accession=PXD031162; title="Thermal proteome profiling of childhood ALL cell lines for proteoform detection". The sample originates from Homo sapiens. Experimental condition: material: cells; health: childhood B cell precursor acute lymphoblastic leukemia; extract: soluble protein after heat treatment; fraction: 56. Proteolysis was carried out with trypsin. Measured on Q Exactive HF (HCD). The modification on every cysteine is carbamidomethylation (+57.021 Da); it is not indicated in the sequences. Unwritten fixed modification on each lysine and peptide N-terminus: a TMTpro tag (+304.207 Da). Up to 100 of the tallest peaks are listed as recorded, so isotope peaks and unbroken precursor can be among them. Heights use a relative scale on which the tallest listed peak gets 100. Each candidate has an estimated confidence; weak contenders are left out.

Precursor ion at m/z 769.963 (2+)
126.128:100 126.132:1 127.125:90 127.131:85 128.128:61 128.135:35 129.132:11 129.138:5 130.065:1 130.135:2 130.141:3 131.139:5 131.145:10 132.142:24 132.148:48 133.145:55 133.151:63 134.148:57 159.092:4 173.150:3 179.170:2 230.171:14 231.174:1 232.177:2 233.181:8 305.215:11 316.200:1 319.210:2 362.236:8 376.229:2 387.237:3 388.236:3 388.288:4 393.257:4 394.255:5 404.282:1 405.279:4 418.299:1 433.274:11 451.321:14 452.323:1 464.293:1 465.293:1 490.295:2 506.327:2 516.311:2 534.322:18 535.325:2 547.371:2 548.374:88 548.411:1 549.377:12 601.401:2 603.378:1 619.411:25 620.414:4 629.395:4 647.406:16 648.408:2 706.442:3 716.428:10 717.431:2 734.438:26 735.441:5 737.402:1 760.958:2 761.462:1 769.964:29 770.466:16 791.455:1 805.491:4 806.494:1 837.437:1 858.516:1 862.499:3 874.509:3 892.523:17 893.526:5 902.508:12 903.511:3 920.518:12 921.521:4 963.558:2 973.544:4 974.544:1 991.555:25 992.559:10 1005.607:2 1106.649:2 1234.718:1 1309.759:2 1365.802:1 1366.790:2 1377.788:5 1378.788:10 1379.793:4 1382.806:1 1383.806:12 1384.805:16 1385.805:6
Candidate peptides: {"GATLSWAPK": "99%"}
Mods: only the fixed ones | Formula: C59[13C]14H117N13[15N]4O18 | Bonds covered: 8 of 8 | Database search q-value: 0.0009 | Source protein: Rho GTPase-activating protein 27 (ARHGAP27, Q6ZUM4) | Precursor neutral mass: 1537.911 Da | Order not fixed by the main ion series: none
Marked peaks: 126.128 reporter ion, 126.132 reporter ion, 127.125 reporter ion, 127.131 reporter ion, 128.128 reporter ion, 128.135 reporter ion, 129.132 reporter ion, 129.138 reporter ion, 130.135 reporter ion, 130.141 reporter ion, 131.139 reporter ion, 131.145 reporter ion, 132.142 reporter ion, 132.148 reporter ion, 133.145 reporter ion, 133.151 reporter ion, 134.148 reporter ion, 159.092 imm. W, 305.215 intact tag, 362.236 b1, 405.279 a2, 433.274 b2, 451.321 y1, 452.323 y1+i, 506.327 a3, 516.311 b3-H2O, 534.322 b3, 535.325 b3+i, 548.374 y2, 549.377 y2+i, 601.401 y3-H2O, 619.411 y3, 620.414 y3+i, 629.395 b4-H2O, 647.406 b4, 648.408 b4+i, 706.442 a5, 716.428 b5-H2O, 717.431 b5-H2O+i, 734.438 b5, 735.441 b5+i, 760.958 parent-H2O²⁺, 761.462 parent-H2O²⁺+i, 769.964 parent²⁺, 770.466 parent²⁺+i, 805.491 y4, 806.494 y4+i, 874.509 y5-H2O, 892.523 y5, 893.526 y5+i, 902.508 b6-H2O, 903.511 b6-H2O+i, 920.518 b6, 921.521 b6+i, 963.558 a7, 973.544 b7-H2O, 974.544 b7-H2O+i, 991.555 b7, 992.559 b7+i, 1005.607 y6, 1106.649 y7